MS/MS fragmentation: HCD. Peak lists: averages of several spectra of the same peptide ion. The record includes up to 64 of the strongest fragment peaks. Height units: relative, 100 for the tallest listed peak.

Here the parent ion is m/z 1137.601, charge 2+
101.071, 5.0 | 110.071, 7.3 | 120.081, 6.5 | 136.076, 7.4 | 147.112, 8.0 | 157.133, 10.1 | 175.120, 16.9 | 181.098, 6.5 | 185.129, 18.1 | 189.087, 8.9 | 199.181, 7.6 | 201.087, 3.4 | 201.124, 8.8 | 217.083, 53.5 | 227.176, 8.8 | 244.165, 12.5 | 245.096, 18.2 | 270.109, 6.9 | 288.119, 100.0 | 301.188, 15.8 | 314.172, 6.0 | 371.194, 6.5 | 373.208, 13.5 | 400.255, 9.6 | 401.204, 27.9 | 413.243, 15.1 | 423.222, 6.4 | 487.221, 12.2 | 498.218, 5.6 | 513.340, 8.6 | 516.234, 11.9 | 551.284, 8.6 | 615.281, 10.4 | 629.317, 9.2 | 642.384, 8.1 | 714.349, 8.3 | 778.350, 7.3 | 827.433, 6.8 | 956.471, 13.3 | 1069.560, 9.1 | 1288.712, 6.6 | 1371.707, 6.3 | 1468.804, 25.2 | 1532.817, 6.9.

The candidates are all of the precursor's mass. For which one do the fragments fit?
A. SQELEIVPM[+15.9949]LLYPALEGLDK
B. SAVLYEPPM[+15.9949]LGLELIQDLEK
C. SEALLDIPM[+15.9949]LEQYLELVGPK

Answer: C
Count the b and y ions that match: 1 for A, 1 for B and 12 for C.

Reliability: high
Fragment matches:
147.112: y1
244.165: y2
301.188: y3
400.255: y4
513.340: y5
642.384: y6
1288.712: y11
1532.817: y13
217.083: b2
288.119: b3
401.204: b4
629.317: b6
1468.804: y13-CH4SO
270.109: b3-H2O
189.087: a2
373.208: a4
157.133: int. AL-CO
185.129: int. AL
199.181: int. LL-CO
201.087: int. EA
227.176: int. LL
245.096: int. PM[+15.9949]
314.172: int. EAL
371.194: int. LEQ
413.243: int. ALLD
487.221: int. PM[+15.9949]LE
615.281: int. PM[+15.9949]LEQ
778.350: int. PM[+15.9949]LEQY
101.071: imm Q
136.076: imm Y